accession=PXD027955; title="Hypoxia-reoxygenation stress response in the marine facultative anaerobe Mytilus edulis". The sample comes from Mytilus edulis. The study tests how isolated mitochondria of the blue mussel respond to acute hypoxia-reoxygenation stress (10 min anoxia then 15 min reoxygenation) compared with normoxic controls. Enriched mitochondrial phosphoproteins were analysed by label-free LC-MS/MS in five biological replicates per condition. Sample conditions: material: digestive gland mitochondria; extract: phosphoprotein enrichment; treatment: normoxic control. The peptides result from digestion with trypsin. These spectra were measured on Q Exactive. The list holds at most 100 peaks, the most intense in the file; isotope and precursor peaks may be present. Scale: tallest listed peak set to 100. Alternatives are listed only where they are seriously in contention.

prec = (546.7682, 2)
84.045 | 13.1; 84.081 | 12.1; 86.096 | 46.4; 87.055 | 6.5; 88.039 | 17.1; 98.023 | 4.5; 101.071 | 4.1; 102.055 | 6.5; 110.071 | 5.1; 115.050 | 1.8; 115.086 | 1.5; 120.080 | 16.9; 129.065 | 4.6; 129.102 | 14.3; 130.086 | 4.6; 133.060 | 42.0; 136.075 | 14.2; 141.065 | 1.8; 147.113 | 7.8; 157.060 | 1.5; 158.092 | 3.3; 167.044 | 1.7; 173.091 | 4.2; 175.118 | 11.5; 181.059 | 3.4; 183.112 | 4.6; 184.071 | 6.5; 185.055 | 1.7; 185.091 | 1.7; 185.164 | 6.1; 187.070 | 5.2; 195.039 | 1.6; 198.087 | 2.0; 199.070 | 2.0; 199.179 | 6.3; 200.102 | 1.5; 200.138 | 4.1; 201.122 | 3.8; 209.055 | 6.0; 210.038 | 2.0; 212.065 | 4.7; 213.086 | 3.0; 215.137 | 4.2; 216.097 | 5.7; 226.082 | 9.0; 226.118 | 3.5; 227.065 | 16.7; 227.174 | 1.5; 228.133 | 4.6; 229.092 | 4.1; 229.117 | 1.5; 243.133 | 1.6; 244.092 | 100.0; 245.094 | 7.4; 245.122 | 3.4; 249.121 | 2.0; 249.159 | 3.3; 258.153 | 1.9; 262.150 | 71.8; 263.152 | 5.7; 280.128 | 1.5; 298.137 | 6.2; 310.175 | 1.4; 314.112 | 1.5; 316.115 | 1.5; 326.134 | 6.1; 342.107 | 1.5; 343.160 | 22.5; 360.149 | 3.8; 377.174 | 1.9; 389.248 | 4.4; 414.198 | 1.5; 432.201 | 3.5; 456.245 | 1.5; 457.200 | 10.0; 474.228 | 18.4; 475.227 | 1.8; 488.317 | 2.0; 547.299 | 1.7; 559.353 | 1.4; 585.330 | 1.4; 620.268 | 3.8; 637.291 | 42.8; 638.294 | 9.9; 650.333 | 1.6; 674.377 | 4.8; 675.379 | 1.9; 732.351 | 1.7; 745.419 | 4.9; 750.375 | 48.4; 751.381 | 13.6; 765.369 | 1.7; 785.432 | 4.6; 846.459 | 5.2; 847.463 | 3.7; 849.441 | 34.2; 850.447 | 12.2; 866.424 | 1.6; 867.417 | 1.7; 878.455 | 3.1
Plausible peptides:
1. DQVIYPDSR (99%)
Modifications: none | Precursor mass error: -2.6 ppm | Matched intensity: 67% | Protein's organism: Mytilus edulis | Observed mass: 1091.522 Da | Stretches of unproven order: D1-Q2
Interpreted peaks: Imm-Q-NH3 at 84.045; Imm-L/I at 86.096; a(1) at 88.039; Imm-Q at 101.071; Imm-Y at 136.075; y(1)-NH3 at 158.092; y(1) at 175.118; PD-CO internal at 185.091; QV-CO internal at 200.138; PD internal at 213.086; a(2) at 216.097; b(2)-H2O at 226.082; b(2)-NH3 at 227.065; QV internal at 228.133; b(2) at 244.092; b(2) iso1 at 245.094; y(2)-NH3 at 245.122; y(2) at 262.150; y(2) iso1 at 263.152; b(3)-NH3 at 326.134; b(3) at 343.160; y(3)-NH3 at 360.149; y(3) at 377.174; b(4) at 456.245; y(4)-NH3 at 457.200; y(4) at 474.228; y(4) iso1 at 475.227; y(5)-NH3 at 620.268; y(5) at 637.291; y(5) iso1 at 638.294; y(6) at 750.375; y(6) iso1 at 751.381; y(7) at 849.441; y(7) iso1 at 850.447